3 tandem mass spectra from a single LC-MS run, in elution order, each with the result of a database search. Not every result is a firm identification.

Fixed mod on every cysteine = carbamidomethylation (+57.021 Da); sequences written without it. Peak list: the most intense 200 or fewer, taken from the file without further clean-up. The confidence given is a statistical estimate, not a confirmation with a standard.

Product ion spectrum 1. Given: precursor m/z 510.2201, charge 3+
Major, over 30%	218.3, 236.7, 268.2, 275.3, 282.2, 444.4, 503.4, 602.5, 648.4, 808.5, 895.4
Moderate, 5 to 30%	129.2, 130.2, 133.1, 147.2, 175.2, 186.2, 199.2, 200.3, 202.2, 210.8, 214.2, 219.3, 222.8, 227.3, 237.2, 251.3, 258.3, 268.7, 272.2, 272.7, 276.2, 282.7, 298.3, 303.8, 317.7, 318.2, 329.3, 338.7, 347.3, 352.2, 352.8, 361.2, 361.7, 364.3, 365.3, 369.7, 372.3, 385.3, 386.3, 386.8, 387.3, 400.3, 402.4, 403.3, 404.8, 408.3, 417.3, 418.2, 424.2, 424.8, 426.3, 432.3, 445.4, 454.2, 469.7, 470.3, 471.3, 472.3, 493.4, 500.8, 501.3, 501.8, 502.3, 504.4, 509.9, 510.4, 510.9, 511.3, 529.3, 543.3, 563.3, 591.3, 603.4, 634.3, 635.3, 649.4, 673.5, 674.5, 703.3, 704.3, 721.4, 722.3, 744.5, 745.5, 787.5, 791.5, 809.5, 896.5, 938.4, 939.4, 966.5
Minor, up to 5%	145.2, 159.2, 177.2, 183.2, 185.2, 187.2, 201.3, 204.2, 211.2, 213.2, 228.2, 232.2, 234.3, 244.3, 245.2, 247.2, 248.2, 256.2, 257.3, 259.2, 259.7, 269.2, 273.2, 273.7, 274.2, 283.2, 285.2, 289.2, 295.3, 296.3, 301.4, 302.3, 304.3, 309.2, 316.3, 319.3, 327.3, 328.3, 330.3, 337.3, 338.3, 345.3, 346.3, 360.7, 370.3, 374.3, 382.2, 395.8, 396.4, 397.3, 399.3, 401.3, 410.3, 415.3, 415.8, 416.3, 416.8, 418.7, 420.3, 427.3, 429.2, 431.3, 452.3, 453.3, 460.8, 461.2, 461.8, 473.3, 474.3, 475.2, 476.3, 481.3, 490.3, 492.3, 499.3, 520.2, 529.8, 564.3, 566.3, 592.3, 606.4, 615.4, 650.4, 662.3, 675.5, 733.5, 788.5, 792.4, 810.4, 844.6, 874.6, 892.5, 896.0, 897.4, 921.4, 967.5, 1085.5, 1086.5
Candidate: HHQCASCGFPEAK
How sure: very high
Next best: none in contention
Fragment matches:
- 147.2: y1 +K
- 218.3: y2 +A
- 347.3: y3 +E
- 444.4: y4 +P
- 591.3: y5 +F
- 648.4: y6 +G
- 808.5: y7 +C
- 895.4: y8 +S
- 966.5: y9 +A
- 275.3: b2 +HH
- 403.3: b3 +Q
- 202.2: b3^2
- 563.3: b4 +C
- 282.2: b4^2
- 634.3: b5 +A
- 317.7: b5^2
- 721.4: b6 +S
- 361.2: b6^2
- 938.4: b8 +CG
- 1085.5: b9 +F
- 129.2: y1-H2O
- 329.3: y3-H2O
- 385.3: b3-H2O
- 352.2: b6-H2O^2
- 445.4: y4 iso1
- 564.3: b4 iso1
- 592.3: y5 iso1
- 635.3: b5 iso1
- 649.4: y6 iso1
- 722.3: b6 iso1
- 809.5: y7 iso1
- 939.4: b8 iso1
- 967.5: y9 iso1
- 1086.5: b9 iso1

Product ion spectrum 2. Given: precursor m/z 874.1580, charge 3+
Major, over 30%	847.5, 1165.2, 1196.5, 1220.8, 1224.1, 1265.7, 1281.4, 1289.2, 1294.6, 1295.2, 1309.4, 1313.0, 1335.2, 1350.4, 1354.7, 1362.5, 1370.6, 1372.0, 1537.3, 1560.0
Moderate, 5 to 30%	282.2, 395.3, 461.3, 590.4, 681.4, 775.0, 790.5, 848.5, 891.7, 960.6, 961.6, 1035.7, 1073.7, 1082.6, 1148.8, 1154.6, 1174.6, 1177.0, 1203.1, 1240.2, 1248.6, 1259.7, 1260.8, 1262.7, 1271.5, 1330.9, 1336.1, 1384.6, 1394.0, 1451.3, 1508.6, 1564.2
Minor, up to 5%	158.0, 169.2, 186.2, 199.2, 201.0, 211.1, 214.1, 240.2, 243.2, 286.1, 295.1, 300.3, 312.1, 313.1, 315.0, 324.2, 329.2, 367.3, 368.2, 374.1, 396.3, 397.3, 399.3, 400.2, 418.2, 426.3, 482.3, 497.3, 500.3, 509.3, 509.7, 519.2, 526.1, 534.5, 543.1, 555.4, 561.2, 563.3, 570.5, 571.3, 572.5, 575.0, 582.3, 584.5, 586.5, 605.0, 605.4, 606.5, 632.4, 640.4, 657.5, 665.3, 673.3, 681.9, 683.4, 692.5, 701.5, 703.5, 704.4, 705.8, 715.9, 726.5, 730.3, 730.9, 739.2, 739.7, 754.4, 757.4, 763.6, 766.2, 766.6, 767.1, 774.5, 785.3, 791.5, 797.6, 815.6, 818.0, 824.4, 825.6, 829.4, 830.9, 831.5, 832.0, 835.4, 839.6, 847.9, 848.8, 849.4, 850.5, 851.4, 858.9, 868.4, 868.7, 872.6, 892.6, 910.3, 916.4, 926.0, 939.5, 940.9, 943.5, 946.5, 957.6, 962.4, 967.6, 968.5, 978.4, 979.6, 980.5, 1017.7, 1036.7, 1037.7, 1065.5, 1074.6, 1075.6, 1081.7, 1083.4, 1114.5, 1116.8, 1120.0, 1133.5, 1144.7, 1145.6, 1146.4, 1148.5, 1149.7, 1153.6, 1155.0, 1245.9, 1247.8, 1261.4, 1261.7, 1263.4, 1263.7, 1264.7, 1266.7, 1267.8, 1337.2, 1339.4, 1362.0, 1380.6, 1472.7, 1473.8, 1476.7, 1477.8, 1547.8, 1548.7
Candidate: APIIPISAQSGLNVDALIGSIESNIK
How sure: high
Next best: none in contention
Fragment matches:
- 461.3: y4
- 590.4: y5 +E
- 703.5: y6 +I
- 790.5: y7 +S
- 847.5: y8 +G
- 960.6: y9 +I
- 1073.7: y10 +L
- 1144.7: y11 +A
- 1259.7: y12 +D
- 282.2: b3 +API
- 395.3: b4 +I
- 605.4: b6 +PI
- 763.6: b8 +SA
- 891.7: b9 +Q
- 1035.7: b11 +SG
- 1148.8: b12 +L
- 1262.7: b13 +N
- 1362.0: b14 +V
- 681.4: b14^2
- 774.5: b16^2 +DA
- 829.4: y8-H2O
- 396.3: b4 iso1
- 704.4: y6 iso1
- 791.5: y7 iso1
- 892.6: b9 iso1
- 1036.7: b11 iso1
- 1074.6: y10 iso1
- 1145.6: y11 iso1
- 1149.7: b12 iso1
- 1260.8: y12 iso1

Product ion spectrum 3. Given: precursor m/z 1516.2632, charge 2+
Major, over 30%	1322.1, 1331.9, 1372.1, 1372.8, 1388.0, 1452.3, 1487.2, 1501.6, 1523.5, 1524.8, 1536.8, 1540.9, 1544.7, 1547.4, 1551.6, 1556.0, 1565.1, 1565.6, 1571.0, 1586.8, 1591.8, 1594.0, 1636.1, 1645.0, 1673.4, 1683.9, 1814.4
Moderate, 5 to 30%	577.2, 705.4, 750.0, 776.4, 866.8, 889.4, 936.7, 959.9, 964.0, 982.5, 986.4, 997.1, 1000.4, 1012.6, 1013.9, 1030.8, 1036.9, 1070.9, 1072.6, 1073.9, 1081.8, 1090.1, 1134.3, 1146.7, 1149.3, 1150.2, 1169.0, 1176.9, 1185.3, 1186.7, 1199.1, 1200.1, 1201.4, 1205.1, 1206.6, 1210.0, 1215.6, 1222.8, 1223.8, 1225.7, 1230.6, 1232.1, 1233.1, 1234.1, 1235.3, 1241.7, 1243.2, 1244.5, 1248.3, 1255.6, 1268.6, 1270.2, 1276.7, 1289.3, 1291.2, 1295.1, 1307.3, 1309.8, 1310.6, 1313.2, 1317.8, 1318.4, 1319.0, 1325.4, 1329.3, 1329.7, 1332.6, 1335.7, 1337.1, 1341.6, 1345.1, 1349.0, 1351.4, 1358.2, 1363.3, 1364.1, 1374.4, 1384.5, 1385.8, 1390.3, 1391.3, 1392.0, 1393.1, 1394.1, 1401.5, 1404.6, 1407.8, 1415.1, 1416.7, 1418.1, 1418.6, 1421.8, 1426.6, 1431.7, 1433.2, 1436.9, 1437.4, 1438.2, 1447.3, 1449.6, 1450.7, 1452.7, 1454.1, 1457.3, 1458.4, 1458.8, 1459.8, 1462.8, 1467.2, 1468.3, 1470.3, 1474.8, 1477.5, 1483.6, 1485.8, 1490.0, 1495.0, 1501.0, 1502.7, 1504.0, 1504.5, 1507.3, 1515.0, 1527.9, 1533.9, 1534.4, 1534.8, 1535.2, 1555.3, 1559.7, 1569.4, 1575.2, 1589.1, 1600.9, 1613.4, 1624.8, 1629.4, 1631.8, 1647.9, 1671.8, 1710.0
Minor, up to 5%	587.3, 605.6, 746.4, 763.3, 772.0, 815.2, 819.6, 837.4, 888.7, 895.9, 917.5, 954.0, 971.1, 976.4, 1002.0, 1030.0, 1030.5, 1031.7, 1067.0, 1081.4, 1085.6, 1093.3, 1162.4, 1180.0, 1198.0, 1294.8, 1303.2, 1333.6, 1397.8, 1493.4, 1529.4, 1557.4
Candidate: YAEALEVIPLTIAENAGMDPIDTMANLR
How sure: low
Next best: none in contention
Fragment matches:
- 705.4: y6
- 1030.5: y9 +PID
- 1276.7: y11 +MD
- 1404.6: y13 +AG
- 1647.9: y15 +EN
- 776.4: b7
- 889.4: b8 +I
- 986.4: b9 +P
- 587.3: y5-NH3
- 1507.3: parent-H2O^2

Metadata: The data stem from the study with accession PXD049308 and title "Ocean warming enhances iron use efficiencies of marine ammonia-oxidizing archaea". Taxonomy: Nitrosopumilus maritimus SCM1. Sample conditions: strain: SCM1; material: whole cells; medium: trace metal clean medium with 1 mM ammonia. The proteins had been digested by trypsin. Instrument used: Orbitrap Fusion. The fragment scans are low resolution (about ±0.5 m/z).